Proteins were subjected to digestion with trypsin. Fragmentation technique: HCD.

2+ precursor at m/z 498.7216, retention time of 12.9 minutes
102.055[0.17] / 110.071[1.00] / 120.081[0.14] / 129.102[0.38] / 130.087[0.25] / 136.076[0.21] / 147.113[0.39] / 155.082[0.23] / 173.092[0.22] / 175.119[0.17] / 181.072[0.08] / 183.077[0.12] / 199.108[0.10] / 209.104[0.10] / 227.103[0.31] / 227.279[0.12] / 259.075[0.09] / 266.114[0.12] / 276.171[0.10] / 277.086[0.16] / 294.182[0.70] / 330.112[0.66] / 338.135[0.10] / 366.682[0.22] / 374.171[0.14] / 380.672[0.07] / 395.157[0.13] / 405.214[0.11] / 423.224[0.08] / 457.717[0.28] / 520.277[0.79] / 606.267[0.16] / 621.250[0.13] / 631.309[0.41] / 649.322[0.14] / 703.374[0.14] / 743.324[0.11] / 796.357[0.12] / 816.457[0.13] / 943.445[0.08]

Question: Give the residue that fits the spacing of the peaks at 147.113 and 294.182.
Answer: A residue mass of 147.068, that of phenylalanine (F), matches the observed gap of 147.069.

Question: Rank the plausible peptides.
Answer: EAM(ox)EPEFK
Estimated confidence: confident, 99%
Not ruled out: n/a

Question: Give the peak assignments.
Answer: y1 = 147.11, y2 = 294.18, y3 = 423.22, y4 = 520.28, y5 = 649.32, y6 = 796.36, y1-H2O = 129.10, y1-NH3 = 130.09, y2-H2O = 276.17, y3-H2O = 405.21, y5-H2O = 631.31, b2-H2O = 183.08, b3-H2O = 330.11, a1 = 102.06, a2 = 173.09, internal EP-CO = 199.11, internal EP = 227.10, internal M(ox)E-H2O = 259.08, internal M(ox)E = 277.09, internal PEF = 374.17, imm(F) = 120.08